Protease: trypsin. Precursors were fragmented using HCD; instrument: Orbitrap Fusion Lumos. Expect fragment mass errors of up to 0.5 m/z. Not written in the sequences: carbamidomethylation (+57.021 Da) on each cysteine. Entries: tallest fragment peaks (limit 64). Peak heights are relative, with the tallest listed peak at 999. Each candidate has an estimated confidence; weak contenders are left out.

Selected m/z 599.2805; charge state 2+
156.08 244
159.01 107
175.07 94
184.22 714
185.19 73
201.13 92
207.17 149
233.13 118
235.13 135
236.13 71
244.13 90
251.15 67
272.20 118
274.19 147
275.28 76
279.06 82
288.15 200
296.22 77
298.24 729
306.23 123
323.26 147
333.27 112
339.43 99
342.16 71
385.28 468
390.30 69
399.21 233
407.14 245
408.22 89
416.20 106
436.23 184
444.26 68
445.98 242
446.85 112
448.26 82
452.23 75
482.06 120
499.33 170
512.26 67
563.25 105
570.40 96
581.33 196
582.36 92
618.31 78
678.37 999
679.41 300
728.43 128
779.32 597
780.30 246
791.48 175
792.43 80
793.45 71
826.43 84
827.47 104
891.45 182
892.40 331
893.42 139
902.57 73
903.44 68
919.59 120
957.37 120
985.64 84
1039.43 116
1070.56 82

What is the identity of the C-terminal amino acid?
Arginine, written R.

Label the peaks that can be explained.
175.07 y1
452.23 y3
581.33 y4
678.37 y5
791.48 y6
919.59 y7
279.06 b2
407.14 b3
563.25 y4-H2O
902.57 y7-NH3
390.30 b3-NH3
728.43 b6-H2O
251.15 a2
408.22 b3+i
582.36 y4+i
679.41 y5+i
792.43 y6+i

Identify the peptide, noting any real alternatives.
- YDQLPENYR (firm, 99%)